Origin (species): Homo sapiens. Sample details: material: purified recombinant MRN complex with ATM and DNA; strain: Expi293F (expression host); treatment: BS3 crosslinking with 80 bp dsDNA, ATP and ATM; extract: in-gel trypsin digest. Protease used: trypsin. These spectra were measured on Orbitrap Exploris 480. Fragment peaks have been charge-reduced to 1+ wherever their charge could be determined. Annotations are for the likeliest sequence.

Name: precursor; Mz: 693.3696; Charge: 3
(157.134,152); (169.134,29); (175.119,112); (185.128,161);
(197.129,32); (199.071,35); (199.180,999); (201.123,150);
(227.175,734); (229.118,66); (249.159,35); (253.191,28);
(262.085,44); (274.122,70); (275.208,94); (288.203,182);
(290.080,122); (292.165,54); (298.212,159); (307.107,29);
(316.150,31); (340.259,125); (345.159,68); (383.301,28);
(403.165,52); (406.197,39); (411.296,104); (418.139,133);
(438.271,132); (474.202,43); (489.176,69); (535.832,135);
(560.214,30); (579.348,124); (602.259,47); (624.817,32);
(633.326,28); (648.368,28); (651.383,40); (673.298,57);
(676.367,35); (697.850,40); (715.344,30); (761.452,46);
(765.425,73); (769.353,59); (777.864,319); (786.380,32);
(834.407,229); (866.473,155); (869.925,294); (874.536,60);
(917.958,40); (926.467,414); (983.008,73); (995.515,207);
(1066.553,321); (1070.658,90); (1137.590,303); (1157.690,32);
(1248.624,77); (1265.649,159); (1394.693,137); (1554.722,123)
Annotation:
- 199.180: a2+
- 227.175: b2+
- 926.467: y16++
- 1066.553: y9+
- 777.864: y13++
- 1137.590: y10+
- 869.925: y15++
- 834.407: y14++
- 995.515: y8+
- 185.128: internal LA
- 298.212: internal LLA
- 1265.649: y11+
- 866.473: y7+
- 157.134: internal LA-CO
- 1394.693: y12+
- 418.139: internal C[+57.0215]EQ
- 438.271: y3+
- 340.259: b3+
- 1554.722: y13+
- 290.080: internal C[+57.0215]E
- 411.296: b4+
- 275.208: y2+
- 1248.624: y11-NH3+
- 983.008: y17++
- 765.425: y6+
- 274.122: internal IC[+57.0215]
- 489.176: internal C[+57.0215]EQA
- 345.159: internal AIC[+57.0215]
- 769.353: y13-NH3++
- 292.165: internal YK
- 403.165: internal IC[+57.0215]E
- 262.085: internal C[+57.0215]E-CO
- 474.202: internal AIC[+57.0215]E
- 651.383: y5+
- 697.850: y12++
- 917.958: y16-NH3++
- 624.817: y11-NH3++
- 633.326: y11++
- 383.301: a4+
Rank 1: ILLAIC[+57.0215]EQAAETNNVYKK
Reliability: 99%
Calculated mass: 2077.0878 Da | Precursor error: -0.4 ppm | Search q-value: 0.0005 | Source protein: Serine-protein kinase ATM (ATM, Q13315) | Organism: Homo sapiens | Neutral mass: 2077.087 Da | Order not shown by the fragments: N14-V15